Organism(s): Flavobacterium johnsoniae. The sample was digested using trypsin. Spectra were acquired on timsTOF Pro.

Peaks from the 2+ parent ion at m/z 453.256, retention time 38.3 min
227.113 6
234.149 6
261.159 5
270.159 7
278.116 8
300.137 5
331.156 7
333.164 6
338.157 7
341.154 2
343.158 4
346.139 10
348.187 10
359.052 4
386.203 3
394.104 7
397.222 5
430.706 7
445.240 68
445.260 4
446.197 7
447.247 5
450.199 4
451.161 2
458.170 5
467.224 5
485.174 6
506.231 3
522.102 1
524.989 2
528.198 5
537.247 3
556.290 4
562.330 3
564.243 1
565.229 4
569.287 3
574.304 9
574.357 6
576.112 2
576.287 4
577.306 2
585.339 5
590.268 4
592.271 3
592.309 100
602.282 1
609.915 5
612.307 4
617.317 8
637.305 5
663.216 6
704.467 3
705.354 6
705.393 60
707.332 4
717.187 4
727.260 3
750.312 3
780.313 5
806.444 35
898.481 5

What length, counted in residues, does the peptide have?
It has 8 residues.

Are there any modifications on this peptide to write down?
No modification to report.

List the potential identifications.
VTIFPNSK
Estimated confidence: confident, 99%
Alternative assignments: none

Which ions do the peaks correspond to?
348.187 [y3], 445.240 [y4], 592.309 [y5], 705.393 [y6], 806.444 [y7], 574.304 [y5-H2O], 261.159 [internal IF]

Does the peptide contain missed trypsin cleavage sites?
No site was missed.